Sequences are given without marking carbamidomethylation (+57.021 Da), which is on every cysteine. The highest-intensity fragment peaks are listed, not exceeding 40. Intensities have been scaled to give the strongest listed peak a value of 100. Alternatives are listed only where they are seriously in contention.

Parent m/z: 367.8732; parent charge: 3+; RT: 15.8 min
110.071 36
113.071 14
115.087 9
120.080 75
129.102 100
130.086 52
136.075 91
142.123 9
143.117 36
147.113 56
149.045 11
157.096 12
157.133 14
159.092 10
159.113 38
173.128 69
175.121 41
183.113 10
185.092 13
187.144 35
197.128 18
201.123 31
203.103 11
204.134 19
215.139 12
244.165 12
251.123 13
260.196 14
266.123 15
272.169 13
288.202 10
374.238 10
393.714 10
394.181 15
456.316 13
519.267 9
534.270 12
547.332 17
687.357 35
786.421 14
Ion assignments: imm H 110.071; imm F 120.080; y1-H2O 129.102; y1-NH3 130.086; y1 147.113; a2 187.144; b2-H2O 197.128; b2 215.139; internal GAH 266.123; y7++ 393.714; internal GAHQ 394.181; y6 687.357; y7 786.421
Sequence: ITTVGAHQFK (confidence 0.90)
Modified residues: none | Formula: C50H80N14O14 | Intensity explained: 46% | Bond coverage: 4 of 9 | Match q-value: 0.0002 | Precursor neutral mass: 1100.598 Da

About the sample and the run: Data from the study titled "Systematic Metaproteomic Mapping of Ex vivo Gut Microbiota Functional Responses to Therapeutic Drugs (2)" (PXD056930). Enzymatic digestion was performed using trypsin. Peptides were fragmented with HCD and the spectra were recorded on Orbitrap Exploris 480.